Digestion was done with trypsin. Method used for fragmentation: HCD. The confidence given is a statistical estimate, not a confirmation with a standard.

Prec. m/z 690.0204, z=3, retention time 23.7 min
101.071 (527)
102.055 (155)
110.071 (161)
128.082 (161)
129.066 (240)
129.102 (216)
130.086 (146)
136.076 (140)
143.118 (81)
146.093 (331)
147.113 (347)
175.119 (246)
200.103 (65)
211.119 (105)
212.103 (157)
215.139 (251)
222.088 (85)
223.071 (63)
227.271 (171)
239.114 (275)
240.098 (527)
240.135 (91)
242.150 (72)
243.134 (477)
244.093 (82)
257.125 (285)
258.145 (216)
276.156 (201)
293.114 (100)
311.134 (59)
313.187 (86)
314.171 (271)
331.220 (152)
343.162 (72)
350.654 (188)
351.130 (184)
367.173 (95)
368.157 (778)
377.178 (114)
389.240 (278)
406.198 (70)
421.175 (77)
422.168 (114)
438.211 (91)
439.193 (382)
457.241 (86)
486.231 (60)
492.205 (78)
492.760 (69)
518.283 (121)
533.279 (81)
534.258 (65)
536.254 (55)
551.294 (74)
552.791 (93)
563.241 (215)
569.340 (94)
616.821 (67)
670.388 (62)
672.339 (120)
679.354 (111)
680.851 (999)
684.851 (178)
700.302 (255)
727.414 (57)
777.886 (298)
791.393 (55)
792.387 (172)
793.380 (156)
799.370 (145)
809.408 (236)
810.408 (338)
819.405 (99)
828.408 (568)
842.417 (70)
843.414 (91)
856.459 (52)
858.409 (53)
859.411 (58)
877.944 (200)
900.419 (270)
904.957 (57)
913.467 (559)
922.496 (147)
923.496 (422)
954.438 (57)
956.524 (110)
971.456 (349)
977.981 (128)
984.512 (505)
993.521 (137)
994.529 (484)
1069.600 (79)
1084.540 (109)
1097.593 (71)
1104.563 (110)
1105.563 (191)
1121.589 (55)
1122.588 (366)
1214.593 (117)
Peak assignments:
175.119,y1
377.178,y3
492.205,y4
563.241,y5
700.302,y6
350.654,y6++
799.370,y7
900.419,y8
971.456,y9
486.231,y9++
1084.540,y10
569.340,b5
670.388,b6
727.414,b7
856.459,b8
913.467,b9
457.241,b9++
984.512,b10
492.760,b10++
1097.593,b11
534.258,y10-NH3++
1069.600,a11
240.135,int(VTG-H2O)
242.150,int(GAI)
244.093,int(GEG)
258.145,int(VTG)
313.187,int(GAIA)
314.171,int(IEA)
102.055,Imm-E
110.071,Imm-H
Best match: RIEAVTGEGAIATVHADSDR (prob. 0.99)
Modifications: none
Molecular formula: C85H142N28O32
Calculated monoisotopic mass: 2067.0345 Da
Mass error: +2.4 ppm
Share of listed intensity explained: 26%
Bond coverage: 14 of 19
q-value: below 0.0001
Order taken from the database: R1-V5, S18-D19
Probably co-isolated: QQQALQYELEK/2 at m/z 689.36, with y1 147.113, b2 257.125, y2 276.156, y3 389.240, y4 518.283, y6 809.408, y8 993.521, y9 1121.589